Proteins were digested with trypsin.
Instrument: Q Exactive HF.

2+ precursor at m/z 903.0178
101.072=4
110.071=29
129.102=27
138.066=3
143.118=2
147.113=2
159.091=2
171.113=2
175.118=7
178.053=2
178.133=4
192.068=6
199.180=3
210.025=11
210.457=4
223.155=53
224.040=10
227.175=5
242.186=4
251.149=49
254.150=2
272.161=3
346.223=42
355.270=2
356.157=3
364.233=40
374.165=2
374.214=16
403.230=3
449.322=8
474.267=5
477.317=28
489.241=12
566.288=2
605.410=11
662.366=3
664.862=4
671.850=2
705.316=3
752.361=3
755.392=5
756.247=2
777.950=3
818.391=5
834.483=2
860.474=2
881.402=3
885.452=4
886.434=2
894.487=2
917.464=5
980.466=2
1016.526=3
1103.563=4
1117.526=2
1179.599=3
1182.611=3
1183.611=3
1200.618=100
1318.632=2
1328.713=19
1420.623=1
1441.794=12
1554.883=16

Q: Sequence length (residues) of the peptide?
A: 16 amino acid residues.

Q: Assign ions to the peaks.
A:
ion	m/z
y1	175.118
y3	374.214
y4	489.241
y6	705.316
y7	818.391
y8	917.464
y9	1016.526
y10	1103.563
y11	1200.618
y12	1328.713
y12++	664.862
y13	1441.794
y14	1554.883
y14++	777.950
y15++	834.483
b2	251.149
b3	364.233
b4	477.317
b5	605.410
y11-H2O	1182.611
b3-H2O	346.223
a2	223.155
a4	449.322
internal IL-CO	199.180
internal IL	227.175
internal LK	242.186
internal LLK	355.270
immonium Q	101.072
immonium H	110.071
y11-H2O 13C	1183.611

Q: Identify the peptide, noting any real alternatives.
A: {"HILLKPSVVLTDDQAR": "secure"}

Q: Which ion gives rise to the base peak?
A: m/z 1200.618, ion y11, the last 11 residues (PSVVLTDDQAR), charge 1+.

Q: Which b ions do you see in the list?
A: b2, b3, b4 and b5.

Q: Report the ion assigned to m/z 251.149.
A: m/z 251.149 is b2: the first 2 residues (HI), charge 1+.